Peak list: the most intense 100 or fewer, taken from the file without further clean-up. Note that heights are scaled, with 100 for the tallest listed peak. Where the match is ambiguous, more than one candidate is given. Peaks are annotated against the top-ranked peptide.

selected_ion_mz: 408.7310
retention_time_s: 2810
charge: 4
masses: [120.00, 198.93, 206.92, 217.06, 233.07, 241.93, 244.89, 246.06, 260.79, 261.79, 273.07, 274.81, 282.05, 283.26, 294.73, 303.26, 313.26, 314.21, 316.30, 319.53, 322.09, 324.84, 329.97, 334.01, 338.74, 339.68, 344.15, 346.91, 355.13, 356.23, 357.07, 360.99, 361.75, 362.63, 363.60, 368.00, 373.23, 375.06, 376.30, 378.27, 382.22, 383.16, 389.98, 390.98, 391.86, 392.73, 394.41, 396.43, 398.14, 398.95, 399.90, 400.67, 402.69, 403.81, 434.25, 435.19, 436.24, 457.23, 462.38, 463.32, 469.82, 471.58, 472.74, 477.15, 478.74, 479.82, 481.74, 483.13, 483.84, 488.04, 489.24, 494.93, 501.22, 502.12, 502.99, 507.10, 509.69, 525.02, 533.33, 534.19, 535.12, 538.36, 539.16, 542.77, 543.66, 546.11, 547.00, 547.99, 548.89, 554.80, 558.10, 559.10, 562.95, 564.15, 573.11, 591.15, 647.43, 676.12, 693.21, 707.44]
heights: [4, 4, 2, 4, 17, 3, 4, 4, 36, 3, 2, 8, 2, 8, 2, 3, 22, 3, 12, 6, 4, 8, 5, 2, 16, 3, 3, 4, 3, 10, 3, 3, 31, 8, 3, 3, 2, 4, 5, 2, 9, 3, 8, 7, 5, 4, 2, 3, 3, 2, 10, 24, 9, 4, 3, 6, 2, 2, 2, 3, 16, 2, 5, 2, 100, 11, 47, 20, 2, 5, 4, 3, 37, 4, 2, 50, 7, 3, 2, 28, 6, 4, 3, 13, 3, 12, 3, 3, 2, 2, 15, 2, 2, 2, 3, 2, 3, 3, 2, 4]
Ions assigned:
* 246.06 = y2 +AR
* 313.26 = y5^2 +HLE
* 361.75 = y6^2 +P
* 478.74 = y8^2 +FS
* 542.77 = y9^2 +Q
* 399.90 = y10^3 +L
* 507.10 = y13^3 +AHL
* 322.09 = b3 +LAH
* 435.19 = b4 +L
* 274.81 = b5^2 +L
* 338.74 = b6^2 +Q
* 469.82 = y8-H2O^2
* 120.00 = imm(F)
* 436.24 = b4 M+1
Peptide: LAHLLQFSPHLEAR, probability 0.99
Modifications: none
Matched intensity: 35%
Bond coverage: 8 of 13
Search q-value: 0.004
Neutral mass: 1630.895 Da
Stretches of unproven order: A2-H3, F7-S8, H10-E12, A13-R14

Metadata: The proteins were cleaved with trypsin. Fragmentation | CID. Expect fragment mass errors of up to 0.5 m/z.